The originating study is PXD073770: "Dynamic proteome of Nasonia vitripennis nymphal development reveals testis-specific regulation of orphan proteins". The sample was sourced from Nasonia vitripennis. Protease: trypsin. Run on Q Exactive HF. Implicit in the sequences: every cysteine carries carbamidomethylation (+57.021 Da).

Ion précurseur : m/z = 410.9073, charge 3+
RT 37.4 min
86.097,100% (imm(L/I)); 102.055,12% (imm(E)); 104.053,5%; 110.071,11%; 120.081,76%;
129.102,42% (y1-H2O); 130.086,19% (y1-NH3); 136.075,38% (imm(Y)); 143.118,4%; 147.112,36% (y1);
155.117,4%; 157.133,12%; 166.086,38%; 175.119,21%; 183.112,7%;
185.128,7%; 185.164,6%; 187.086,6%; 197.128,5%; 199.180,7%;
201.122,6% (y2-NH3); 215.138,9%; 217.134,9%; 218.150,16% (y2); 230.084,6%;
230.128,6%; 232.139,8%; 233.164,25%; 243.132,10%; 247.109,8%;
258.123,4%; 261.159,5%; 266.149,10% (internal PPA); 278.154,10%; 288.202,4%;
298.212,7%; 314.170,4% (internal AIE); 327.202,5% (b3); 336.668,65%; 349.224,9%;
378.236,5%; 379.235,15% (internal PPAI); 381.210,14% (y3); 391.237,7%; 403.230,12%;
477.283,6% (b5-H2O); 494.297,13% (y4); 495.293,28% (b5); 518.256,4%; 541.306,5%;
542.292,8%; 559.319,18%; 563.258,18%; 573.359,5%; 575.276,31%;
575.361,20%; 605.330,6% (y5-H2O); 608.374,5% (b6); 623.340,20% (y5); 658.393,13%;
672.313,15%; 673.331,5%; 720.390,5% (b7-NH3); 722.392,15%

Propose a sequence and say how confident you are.
KTPPAIELYAK, probability 99%

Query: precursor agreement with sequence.
Since the calculated m/z is 410.9079, the error works out to -1.5 ppm.

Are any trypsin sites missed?
Yes, 1; the enzyme did not cut after K1.